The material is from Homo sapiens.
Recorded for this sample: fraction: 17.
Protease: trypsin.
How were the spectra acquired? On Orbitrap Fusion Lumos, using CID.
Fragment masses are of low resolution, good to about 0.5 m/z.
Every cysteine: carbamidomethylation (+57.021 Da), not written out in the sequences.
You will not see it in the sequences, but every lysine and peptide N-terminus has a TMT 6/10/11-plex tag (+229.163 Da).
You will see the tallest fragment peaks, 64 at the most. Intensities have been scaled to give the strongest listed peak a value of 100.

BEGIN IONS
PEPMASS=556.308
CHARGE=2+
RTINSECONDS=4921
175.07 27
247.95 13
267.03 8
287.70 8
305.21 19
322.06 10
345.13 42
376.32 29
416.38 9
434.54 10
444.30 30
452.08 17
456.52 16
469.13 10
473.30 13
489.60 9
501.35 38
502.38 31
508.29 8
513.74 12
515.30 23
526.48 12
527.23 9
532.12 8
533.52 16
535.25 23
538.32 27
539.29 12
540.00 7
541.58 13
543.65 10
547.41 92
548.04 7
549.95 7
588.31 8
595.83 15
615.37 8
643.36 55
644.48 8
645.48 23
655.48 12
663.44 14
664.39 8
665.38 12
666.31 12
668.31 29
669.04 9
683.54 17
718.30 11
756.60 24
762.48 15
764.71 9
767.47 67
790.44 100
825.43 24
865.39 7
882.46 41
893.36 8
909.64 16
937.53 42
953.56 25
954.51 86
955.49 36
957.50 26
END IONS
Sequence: DVAQFFR, 0.99
Modifications: only the fixed ones; Chemical formula: C49[13C]4H79N12[15N]O13; Theoretical neutral mass: 1110.6025 Da; Explained intensity: 42%; Bond coverage: 6 of 6; Species: Homo sapiens; Precursor neutral mass: 1110.601 Da; Residues whose order the peaks leave open: none
Peaks accounted for: 175.07 = y_1, 322.06 = y_2, 469.13 = y_3, 668.31 = y_5, 767.47 = y_6, 345.13 = b_1, 444.30 = b_2, 515.30 = b_3, 643.36 = b_4, 790.44 = b_5, 937.53 = b_6, 305.21 = y_2-NH3, 615.37 = a_4, 762.48 = a_5, 547.41 = precursor-H2O^2, 548.04 = precursor-NH3^2, 644.48 = b_4 M+1